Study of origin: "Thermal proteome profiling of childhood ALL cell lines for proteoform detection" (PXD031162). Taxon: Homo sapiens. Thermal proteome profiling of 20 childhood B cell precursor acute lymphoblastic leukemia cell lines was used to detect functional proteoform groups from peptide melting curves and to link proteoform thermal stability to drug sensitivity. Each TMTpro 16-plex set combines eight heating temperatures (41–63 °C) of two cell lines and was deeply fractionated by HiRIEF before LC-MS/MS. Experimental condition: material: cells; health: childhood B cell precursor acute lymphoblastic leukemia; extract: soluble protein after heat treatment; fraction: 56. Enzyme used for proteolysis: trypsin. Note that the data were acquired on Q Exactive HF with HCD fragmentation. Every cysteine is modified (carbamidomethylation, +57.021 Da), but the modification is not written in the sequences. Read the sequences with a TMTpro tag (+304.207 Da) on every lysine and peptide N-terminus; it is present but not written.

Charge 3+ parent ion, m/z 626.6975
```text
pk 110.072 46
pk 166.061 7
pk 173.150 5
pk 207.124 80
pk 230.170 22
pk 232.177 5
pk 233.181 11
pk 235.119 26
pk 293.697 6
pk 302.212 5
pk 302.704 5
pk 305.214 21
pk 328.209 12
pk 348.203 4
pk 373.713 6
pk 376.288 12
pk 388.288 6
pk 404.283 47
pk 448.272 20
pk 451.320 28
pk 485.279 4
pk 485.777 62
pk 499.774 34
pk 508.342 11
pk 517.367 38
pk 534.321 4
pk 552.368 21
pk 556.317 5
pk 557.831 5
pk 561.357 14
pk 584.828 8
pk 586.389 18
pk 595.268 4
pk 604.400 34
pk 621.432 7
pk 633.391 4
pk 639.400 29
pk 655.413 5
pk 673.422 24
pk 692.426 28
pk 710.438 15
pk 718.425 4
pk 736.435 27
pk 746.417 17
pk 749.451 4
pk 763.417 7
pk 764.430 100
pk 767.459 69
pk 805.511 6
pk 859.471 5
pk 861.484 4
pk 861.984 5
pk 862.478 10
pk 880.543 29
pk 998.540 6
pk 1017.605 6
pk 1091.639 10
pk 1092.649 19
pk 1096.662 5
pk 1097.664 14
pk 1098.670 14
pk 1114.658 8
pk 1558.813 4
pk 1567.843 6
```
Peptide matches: {"VISCPHLGASTK": "99%"}
Modifications: only the fixed ones | Theoretical neutral mass: 1877.0690 Da | Intensity explained: 68% | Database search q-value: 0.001 | Species: Homo sapiens | Neutral mass: 1877.071 Da | Cleavage: one end was not made by the enzyme | Order taken from the database: none
Interpreted peaks:
y1 451.320
y2 552.368
y3 639.400
y4 710.438
y5 767.459
y6 880.543
y7 1017.605
y8 1114.658
y8^2 557.831
b1 404.283
b2 517.367
b3 604.400
b4 764.430
b5 861.484
b6 998.540
b6^2 499.774
b7^2 556.317
b8^2 584.828
y4-18 692.426
y5-18 749.451
b3-18 586.389
b4-18 746.417
a1 376.288
a4 736.435
internal PH-28 207.124
internal PH 235.119
internal PHL 348.203
immonium H 110.072
cleaved tag 305.214